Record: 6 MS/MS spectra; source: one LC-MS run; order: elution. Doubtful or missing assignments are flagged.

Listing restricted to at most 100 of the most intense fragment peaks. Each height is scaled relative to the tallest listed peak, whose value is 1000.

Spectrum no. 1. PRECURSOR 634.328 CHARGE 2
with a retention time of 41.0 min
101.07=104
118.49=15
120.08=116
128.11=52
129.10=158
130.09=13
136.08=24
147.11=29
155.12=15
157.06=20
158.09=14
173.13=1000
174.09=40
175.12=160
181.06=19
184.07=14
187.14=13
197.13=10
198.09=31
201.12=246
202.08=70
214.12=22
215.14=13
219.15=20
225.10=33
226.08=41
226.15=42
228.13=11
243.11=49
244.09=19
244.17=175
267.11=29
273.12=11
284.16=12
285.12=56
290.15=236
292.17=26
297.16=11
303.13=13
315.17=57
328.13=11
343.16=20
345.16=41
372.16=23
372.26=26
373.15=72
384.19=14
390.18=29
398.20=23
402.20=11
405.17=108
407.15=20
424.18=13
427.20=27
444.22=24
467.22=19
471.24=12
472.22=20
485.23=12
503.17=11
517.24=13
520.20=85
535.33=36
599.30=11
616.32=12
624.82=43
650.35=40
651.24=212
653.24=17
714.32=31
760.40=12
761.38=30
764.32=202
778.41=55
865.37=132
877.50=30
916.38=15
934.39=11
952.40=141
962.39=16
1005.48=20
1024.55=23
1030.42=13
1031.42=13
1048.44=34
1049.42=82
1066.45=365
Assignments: y1 147.11 | y2 244.17 | y3 372.26 | y4 535.33 | y5 650.35 | y6 778.41 | y8 1024.55 | b2 243.11 | b3 390.18 | y1-H2O 129.10 | y1-NH3 130.09 | y2-H2O 226.15 | y6-H2O 760.40 | y6-NH3 761.38 | b2-H2O 225.10 | b2-NH3 226.08 | b3-H2O 372.16 | b3-NH3 373.15 | b4-H2O 471.24 | b4-NH3 472.22 | b5-H2O 599.30 | b6-H2O 714.32 | b8-H2O 1005.48 | a1 101.07 | precursor-H2O++ 624.82 | int VQD 343.16 | immonium F 120.08 | immonium Y 136.08
Proposed peptides:
#1 QNFVQDYKPK isolated at M+1 [0.99]

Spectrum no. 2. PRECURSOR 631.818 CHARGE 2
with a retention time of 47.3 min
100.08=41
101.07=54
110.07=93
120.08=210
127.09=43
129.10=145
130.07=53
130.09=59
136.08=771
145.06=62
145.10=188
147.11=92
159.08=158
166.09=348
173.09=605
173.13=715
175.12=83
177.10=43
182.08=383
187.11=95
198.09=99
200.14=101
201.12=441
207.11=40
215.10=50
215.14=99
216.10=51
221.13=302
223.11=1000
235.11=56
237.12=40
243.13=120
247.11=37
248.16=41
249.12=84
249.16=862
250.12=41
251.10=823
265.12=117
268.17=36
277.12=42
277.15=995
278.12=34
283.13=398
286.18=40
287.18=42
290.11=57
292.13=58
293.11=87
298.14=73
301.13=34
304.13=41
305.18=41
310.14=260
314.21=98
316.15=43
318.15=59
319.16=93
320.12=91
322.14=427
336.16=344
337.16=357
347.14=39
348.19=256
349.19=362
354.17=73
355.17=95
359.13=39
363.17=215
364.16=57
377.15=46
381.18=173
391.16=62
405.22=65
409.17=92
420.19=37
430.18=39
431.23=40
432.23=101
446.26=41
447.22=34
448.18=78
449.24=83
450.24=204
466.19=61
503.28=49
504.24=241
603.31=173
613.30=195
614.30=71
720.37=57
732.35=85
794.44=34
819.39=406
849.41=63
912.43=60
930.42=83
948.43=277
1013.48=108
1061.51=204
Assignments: y1 147.11 | y4 447.22 | y5 504.24 | y6 603.31 | y7 732.35 | y8 819.39 | y9 948.43 | y10 1061.51 | b2 201.12 | b3 314.21 | y1-H2O 129.10 | y1-NH3 130.09 | y9-H2O 930.42 | a2 173.13 | immonium Q 101.07
Proposed peptides:
#1 SLLESEVGQGDK isolated at M+1 [0.99]

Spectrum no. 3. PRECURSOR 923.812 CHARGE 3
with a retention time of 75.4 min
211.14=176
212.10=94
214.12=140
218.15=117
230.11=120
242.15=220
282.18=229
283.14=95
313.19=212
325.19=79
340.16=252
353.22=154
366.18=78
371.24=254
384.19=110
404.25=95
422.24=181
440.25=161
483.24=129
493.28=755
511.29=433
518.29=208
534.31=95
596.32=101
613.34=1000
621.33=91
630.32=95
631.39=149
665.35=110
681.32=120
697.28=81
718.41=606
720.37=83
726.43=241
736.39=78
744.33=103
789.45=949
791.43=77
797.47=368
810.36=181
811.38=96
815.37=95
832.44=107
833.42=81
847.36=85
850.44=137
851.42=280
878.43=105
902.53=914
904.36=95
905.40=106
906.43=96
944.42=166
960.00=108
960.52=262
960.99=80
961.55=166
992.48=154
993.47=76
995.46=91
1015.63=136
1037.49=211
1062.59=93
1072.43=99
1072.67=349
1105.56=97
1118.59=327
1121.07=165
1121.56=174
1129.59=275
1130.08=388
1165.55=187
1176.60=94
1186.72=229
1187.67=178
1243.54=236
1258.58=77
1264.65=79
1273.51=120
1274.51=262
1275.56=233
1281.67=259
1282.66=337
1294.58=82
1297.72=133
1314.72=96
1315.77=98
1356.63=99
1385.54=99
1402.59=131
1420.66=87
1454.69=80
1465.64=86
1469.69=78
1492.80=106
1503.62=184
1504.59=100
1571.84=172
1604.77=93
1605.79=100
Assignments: y2 218.15 | y4 404.25 | y5 518.29 | y7 718.41 | y8 789.45 | y9 902.53 | y16 1571.84 | y19++ 960.00 | b3 230.11 | b5 440.25 | b6 511.29 | b10 850.44 | b16 1454.69 | y13-NH3 1297.72 | y23-NH3++ 1121.07 | b3-H2O 212.10 | b5-H2O 422.24 | b6-H2O 493.28 | b10-H2O 832.44 | b10-NH3 833.42 | int PLA 282.18 | int ANP 283.14 | int PGAN 340.16
Proposed peptides:
#1 AGTPLAPGANPSYGAEQNGLLASLNSVAK isolated at M+1 [0.98]

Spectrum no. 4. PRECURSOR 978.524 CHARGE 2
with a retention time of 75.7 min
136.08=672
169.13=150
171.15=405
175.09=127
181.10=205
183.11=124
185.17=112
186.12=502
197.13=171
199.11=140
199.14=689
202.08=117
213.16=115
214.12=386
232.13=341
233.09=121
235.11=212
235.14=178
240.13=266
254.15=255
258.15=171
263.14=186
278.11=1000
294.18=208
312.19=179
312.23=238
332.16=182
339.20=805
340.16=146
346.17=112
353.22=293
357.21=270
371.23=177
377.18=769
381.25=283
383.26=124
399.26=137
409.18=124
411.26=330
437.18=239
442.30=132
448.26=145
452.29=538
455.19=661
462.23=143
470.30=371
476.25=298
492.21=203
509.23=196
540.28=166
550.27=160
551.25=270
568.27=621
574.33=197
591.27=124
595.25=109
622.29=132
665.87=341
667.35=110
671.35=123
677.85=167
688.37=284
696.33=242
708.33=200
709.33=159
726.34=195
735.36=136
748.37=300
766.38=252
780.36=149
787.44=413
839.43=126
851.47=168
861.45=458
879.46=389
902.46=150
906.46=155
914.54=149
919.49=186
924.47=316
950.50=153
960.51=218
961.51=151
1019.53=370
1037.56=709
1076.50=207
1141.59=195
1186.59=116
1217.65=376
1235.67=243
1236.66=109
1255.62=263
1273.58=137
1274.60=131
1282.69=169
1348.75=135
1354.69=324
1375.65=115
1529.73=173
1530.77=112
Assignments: y2 232.13 | y3 346.17 | y4 509.23 | y8 919.49 | b2 199.14 | b3 312.23 | b4 399.26 | b5 470.30 | b10 924.47 | b11 1037.56 | b13 1235.67 | b14 1348.75 | y2-H2O 214.12 | y4-NH3 492.21 | y5-NH3 591.27 | y8-NH3 902.46 | b4-H2O 381.25 | b5-H2O 452.29 | b10-H2O 906.46 | b11-H2O 1019.53 | b13-H2O 1217.65 | a2 171.15 | a5 442.30 | int APA 240.13 | int LPT-H2O 294.18 | int LPT 312.19 | int PAGN 340.16 | int VISA 371.23 | int VYN 377.18 | int PTIV 411.26 | int PAGND 455.19 | int VYNV 476.25 | int PAGNDL 568.27 | int PTIVYN 688.37 | immonium Y 136.08
Proposed peptides:
#1 VVISAPAGNDLPTIVYNVN [0.99]

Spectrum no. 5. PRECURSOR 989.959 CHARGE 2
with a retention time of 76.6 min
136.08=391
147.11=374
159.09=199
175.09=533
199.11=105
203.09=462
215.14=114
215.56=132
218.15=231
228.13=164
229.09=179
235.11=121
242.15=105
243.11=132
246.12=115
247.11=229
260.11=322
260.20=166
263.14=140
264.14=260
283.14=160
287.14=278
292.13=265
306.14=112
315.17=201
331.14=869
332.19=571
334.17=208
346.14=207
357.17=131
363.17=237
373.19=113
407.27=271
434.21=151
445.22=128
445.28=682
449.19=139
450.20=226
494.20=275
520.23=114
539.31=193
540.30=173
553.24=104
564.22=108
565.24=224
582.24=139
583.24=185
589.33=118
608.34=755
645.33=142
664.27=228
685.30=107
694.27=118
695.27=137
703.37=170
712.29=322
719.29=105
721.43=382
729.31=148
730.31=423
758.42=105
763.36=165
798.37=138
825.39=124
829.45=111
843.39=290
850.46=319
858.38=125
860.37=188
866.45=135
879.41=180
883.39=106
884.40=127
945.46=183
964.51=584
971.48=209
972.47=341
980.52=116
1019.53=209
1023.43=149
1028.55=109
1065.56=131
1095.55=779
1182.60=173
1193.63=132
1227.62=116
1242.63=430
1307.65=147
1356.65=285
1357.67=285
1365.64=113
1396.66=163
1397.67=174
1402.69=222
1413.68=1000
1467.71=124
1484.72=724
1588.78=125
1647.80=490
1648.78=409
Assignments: y1 147.11 | y2 218.15 | y3 332.19 | y4 445.28 | y5 608.34 | y6 721.43 | y7 850.46 | y8 964.51 | y9 1095.55 | y10 1242.63 | y11 1356.65 | y12 1413.68 | y13 1484.72 | y14 1647.80 | b2 203.09 | b3 331.14 | b4 494.20 | b5 565.24 | b8 883.39 | y3-NH3 315.17 | y12-NH3 1396.66 | y13-NH3 1467.71 | y15-H2O++ 879.41 | b7-NH3 719.29 | a2 175.09 | int LN 228.13 | int YA 235.11 | int AGN 243.11 | int MQ 260.11 | int QY-CO 264.14 | int QY 292.13 | int QYA 363.17 | immonium Y 136.08 | b8 isotope 884.40 | y11 isotope 1357.67 | y12-NH3 isotope 1397.67
Proposed peptides:
#1 AMQYAGNFMNELYLNAK isolated at M+1 [0.99]

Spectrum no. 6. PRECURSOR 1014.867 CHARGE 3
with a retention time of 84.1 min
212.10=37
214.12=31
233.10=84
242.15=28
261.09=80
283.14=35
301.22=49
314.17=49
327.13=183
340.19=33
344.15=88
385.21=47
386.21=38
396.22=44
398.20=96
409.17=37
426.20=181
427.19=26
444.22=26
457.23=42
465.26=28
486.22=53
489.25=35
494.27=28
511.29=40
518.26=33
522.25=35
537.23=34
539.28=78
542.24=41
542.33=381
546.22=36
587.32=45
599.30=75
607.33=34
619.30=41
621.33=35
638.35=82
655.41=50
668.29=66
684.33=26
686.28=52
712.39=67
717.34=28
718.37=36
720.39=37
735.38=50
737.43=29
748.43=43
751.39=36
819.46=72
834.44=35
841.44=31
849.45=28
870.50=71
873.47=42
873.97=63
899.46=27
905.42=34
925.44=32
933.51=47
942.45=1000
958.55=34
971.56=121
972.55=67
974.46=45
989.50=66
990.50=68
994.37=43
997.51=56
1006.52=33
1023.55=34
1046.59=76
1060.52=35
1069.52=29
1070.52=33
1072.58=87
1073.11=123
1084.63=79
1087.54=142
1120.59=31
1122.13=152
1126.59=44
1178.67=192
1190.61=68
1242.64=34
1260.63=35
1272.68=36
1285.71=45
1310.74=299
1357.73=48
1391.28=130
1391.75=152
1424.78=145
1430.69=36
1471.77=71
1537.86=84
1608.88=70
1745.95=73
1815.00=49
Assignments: y5 542.33 | y6 655.41 | y8 870.50 | y9 971.56 | y10 1084.63 | y12 1310.74 | y13 1424.78 | y14 1537.86 | y15 1608.88 | y16 1745.95 | y16++ 873.47 | y18++ 958.55 | y20++ 1072.58 | y21++ 1122.13 | y22++ 1178.67 | y26++ 1391.28 | b2 261.09 | b6 686.28 | b9 997.51 | b13++ 717.34 | a2 233.10 | int PNA 283.14 | int PDN 327.13 | int PEL 340.19 | int ALNP 396.22 | int PDNV 426.20 | int PDNVL 539.28 | int PDNVLV 638.35 | y16++ isotope 873.97
Proposed peptides:
#1 MEPDNVLVVEGIHALNPELTSQIPNALK isolated at M+1 [0.65]
#2 MEPDN(deam)VLVVEGIHALNPELTSQIPNALK [0.35]

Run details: The sample was prepared from Segatella baroniae B14. Prevotella bryantii B14 was grown anaerobically with or without monensin (ethanol vehicle control) and sampled over 72 h for label-free proteomics. The design compares monensin-treated and control cultures across time points, with triplicate cultures. Sample details: strain: B14; material: cells; medium: M2-B. The proteins underwent trypsin digestion. The peptide ions were fragmented by HCD; the mass spectrometer was Q Exactive HF.